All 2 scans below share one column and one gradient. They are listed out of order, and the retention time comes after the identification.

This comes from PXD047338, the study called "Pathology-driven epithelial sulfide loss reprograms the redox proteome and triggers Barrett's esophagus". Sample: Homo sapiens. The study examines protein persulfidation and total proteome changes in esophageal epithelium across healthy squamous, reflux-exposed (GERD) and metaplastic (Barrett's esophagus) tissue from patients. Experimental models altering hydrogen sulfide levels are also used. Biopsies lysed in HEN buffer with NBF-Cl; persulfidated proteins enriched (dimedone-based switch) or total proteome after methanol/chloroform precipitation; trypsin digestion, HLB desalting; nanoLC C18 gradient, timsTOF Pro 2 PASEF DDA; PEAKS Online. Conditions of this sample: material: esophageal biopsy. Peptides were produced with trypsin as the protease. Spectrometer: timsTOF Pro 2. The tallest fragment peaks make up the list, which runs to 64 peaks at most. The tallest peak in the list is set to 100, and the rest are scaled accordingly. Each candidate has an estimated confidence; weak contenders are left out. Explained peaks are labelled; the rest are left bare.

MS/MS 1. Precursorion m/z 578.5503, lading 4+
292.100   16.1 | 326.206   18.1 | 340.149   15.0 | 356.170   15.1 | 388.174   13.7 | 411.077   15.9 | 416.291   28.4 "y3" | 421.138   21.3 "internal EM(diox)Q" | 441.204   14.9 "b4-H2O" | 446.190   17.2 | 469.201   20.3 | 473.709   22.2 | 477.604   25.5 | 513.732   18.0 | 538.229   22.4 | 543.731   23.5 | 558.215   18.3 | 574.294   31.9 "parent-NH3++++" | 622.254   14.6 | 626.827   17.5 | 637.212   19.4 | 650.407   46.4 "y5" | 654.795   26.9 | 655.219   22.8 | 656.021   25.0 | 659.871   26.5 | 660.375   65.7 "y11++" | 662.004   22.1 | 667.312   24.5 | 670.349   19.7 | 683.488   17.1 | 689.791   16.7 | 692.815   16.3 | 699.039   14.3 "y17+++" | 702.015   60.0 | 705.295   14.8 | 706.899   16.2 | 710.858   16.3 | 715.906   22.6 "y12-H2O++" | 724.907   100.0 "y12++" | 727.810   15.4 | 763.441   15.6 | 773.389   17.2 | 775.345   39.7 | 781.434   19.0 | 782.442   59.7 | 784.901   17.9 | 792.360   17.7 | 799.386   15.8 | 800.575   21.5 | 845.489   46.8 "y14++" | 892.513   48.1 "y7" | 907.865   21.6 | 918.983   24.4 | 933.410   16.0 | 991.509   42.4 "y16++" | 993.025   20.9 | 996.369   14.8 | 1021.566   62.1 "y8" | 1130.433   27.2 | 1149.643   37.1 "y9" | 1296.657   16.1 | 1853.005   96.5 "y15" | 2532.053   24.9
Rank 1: TDLEM(diox)QIEGLKEELAYLRK, probability 90%
Elution time: 119.0 minutes

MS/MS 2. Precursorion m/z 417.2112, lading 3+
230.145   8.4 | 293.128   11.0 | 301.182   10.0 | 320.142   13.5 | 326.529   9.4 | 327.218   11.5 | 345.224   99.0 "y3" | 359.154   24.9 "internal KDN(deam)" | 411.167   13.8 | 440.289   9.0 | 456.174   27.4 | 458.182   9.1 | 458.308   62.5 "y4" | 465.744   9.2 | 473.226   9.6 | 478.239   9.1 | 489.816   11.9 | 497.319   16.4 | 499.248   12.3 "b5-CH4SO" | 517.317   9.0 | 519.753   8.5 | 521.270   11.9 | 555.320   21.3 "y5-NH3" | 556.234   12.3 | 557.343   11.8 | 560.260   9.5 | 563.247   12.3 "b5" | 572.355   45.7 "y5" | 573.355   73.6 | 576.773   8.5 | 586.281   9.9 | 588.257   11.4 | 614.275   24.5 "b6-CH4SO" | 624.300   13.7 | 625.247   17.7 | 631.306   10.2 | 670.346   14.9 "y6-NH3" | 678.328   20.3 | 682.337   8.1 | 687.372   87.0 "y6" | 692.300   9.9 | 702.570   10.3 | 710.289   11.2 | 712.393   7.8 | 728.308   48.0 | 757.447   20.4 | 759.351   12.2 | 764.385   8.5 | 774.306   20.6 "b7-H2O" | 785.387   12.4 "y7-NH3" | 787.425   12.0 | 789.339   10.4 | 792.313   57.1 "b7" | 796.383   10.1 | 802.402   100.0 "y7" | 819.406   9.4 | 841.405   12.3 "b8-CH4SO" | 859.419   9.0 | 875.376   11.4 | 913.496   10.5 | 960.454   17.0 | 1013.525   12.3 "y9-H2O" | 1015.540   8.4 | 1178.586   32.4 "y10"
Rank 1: AM(ox)TKDN(deam)NLLGR, probability 85%; or AM(ox)TKDNN(deam)LLGR, probability 15%
Positional isomers that this scan does not fully resolve.
Elution time: 21.3 minutes